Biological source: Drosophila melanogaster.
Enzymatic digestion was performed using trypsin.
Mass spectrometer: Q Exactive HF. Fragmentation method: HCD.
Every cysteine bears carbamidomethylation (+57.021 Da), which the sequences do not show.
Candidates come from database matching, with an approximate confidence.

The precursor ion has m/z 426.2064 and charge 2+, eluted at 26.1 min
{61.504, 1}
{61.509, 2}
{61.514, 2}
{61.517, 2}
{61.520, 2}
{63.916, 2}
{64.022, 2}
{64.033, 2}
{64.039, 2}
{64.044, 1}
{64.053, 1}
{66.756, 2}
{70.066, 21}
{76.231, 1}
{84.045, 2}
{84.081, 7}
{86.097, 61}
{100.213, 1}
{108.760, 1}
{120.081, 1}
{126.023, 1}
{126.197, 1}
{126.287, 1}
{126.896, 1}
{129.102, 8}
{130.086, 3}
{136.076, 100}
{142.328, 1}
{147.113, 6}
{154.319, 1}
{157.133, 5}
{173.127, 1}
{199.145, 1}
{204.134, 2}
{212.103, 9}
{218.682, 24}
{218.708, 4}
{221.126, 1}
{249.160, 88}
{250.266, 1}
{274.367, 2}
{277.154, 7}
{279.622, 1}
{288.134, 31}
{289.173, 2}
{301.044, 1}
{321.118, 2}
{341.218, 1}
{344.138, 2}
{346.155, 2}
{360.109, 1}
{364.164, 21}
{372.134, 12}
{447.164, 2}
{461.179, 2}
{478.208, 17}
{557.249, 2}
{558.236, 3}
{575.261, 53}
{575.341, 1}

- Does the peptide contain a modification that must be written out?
  No.

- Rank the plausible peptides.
  LYPNCGK
ID confidence: very strong, 99%

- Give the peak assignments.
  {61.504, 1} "unassigned"
{61.509, 2} "unassigned"
{61.514, 2} "unassigned"
{61.517, 2} "unassigned"
{61.520, 2} "unassigned"
{63.916, 2} "unassigned"
{64.022, 2} "unassigned"
{64.033, 2} "unassigned"
{64.039, 2} "unassigned"
{64.044, 1} "unassigned"
{64.053, 1} "unassigned"
{66.756, 2} "unassigned"
{70.066, 21} "imm(P)"
{76.231, 1} "unassigned"
{84.045, 2} "unassigned"
{84.081, 7} "imm(K-NH3)"
{86.097, 61} "imm(L/I)"
{100.213, 1} "unassigned"
{108.760, 1} "unassigned"
{120.081, 1} "unassigned"
{126.023, 1} "unassigned"
{126.197, 1} "unassigned"
{126.287, 1} "unassigned"
{126.896, 1} "unassigned"
{129.102, 8} "y1-H2O"
{130.086, 3} "y1-NH3"
{136.076, 100} "imm(Y)"
{142.328, 1} "unassigned"
{147.113, 6} "y1"
{154.319, 1} "unassigned"
{157.133, 5} "unassigned"
{173.127, 1} "unassigned"
{199.145, 1} "unassigned"
{204.134, 2} "y2"
{212.103, 9} "int PN"
{218.682, 24} "unassigned"
{218.708, 4} "unassigned"
{221.126, 1} "unassigned"
{249.160, 88} "a2"
{250.266, 1} "unassigned"
{274.367, 2} "unassigned"
{277.154, 7} "b2"
{279.622, 1} "y5-NH3(2+)"
{288.134, 31} "y5(2+)"
{289.173, 2} "unassigned"
{301.044, 1} "unassigned"
{321.118, 2} "unassigned"
{341.218, 1} "unassigned"
{344.138, 2} "unassigned"
{346.155, 2} "y3-H2O"
{360.109, 1} "unassigned"
{364.164, 21} "y3"
{372.134, 12} "int PNC"
{447.164, 2} "unassigned"
{461.179, 2} "y4-NH3"
{478.208, 17} "y4"
{557.249, 2} "unassigned"
{558.236, 3} "y5-NH3"
{575.261, 53} "y5"
{575.341, 1} "unassigned"

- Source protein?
  V-type proton ATPase subunit d 1 (VhaAC39-1, Q9W4P5), residues 239 to 245; it is shared, with other genes numbering 1.

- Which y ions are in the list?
  y1, y2, y3, y4 and y5.